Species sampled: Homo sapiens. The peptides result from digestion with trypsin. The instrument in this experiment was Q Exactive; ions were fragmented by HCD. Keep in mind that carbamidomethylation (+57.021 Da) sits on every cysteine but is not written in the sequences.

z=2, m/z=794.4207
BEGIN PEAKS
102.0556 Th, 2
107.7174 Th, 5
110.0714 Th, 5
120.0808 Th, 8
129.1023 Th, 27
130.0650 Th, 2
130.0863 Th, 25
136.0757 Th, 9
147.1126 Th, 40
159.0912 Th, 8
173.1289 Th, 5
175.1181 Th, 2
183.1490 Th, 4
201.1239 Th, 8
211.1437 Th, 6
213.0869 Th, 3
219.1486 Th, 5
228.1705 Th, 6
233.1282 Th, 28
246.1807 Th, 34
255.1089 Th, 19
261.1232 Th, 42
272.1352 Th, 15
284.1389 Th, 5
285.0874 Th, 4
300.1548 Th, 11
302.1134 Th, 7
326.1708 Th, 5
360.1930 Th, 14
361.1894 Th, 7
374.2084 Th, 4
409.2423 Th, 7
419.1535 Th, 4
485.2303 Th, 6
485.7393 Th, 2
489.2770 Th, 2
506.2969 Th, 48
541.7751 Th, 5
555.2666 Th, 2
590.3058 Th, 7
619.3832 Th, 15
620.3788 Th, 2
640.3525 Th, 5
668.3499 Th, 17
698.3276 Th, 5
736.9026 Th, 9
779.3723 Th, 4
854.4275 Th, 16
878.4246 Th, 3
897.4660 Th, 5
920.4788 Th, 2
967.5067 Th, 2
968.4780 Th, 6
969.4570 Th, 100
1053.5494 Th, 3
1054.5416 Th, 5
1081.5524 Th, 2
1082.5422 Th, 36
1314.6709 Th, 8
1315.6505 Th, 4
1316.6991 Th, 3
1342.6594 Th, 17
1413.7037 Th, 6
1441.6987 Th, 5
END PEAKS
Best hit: DRPWIWN[+0.9840]IPYVK (prob. 99%)
Chemical formula: C78H110N18O18 | Theoretical neutral mass: 1586.8245 Da | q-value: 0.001 | Precursor neutral mass: 1586.827 Da | Stretches of unproven order: P3-W4
Fragment ions:
y1-H2O 129.1023
y1-NH3 130.0863
imm(Y) 136.0757
y1 147.1126
imm(W) 159.0912
internal IP-CO 183.1490
internal IP 211.1437
y2-H2O 228.1705
internal PY-CO 233.1282
y2 246.1807
b2-NH3 255.1089
internal PY 261.1232
b2 272.1352
internal PW 284.1389
internal WN[+0.9840] 302.1134
internal N[+0.9840]IP 326.1708
internal PYV 360.1930
internal IPY 374.2084
y3 409.2423
b7++ 485.2303
y4-NH3 489.2770
y4 506.2969
b8++ 541.7751
b4 555.2666
b9++ 590.3058
y5 619.3832
a5 640.3525
b5 668.3499
internal PWIWN[+0.9840] 698.3276
y11++ 736.9026
b6 854.4275
y7 920.4788
b7 969.4570
a8 1054.5416
b8 1082.5422
y10 1316.6991
b10 1342.6594